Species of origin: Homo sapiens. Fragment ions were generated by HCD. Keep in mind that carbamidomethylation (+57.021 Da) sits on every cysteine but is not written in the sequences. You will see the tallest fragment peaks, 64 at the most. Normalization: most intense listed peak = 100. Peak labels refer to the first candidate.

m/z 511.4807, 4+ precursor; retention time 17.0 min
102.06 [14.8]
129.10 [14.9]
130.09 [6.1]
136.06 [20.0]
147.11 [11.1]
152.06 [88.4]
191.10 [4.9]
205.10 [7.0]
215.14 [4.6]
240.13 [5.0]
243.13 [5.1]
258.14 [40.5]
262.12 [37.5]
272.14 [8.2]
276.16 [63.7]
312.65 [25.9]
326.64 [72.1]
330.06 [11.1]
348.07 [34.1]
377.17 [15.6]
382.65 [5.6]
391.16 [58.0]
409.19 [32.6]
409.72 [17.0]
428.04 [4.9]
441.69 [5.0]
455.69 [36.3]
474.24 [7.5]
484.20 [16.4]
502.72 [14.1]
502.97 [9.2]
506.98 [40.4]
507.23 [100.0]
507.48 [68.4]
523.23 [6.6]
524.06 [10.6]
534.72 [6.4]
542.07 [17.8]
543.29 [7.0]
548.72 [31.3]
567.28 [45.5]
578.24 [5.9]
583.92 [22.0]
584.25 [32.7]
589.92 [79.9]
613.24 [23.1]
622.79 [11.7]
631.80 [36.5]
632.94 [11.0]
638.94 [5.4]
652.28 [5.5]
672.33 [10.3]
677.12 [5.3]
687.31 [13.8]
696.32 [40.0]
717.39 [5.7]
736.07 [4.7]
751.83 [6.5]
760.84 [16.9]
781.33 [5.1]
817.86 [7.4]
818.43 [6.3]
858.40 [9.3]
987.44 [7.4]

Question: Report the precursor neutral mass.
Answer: M = (m/z − 1.00728) × 4 = 2041.894 Da.

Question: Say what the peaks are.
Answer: y1+ +K = 147.11 | y2+ +E = 276.16 | y6+ = 717.39 | y7+ +T = 818.43 | y7++ = 409.72 | y8++ +E = 474.24 | y10++ +GE = 567.28 | y11++ +E = 631.80 | y12++ +E = 696.32 | y13++ +E = 760.84 | y14++ +N = 817.86 | b2+ +RD = 272.14 | b3+ +H = 409.19 | b3++ = 205.10 | b4+ +N = 523.23 | b4++ = 262.12 | b5+ +E = 652.28 | b5++ = 326.64 | b6+ +E = 781.33 | b6++ = 391.16 | b7++ +E = 455.69 | b8++ +G = 484.20 | b9++ +E = 548.72 | b10++ +E = 613.24 | b15+++ = 589.92 | b16+++ +E = 632.94 | y1-H2O+ = 129.10 | y1-NH3+ = 130.09 | y2-H2O+ = 258.14 | y11-H2O++ = 622.79 | y12-H2O++ = 687.31 | y13-H2O++ = 751.83 | b6-NH3++ = 382.65 | parent-H2O++++ = 506.98 | parent-NH3++++ = 507.23 | immonium E = 102.06 | parent-NH3++++ isotope = 507.48

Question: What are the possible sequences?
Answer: RDHNEEEGEETGLRDEK
How sure: 0.99

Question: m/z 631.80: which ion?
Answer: The ion observed at m/z 631.80 is y11++. It represents the last 11 residues (EGEETGLRDEK), charge 2+.

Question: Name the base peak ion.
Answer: The ion observed at m/z 507.23 is parent-NH3++++. It represents the whole peptide after loss of ammonia.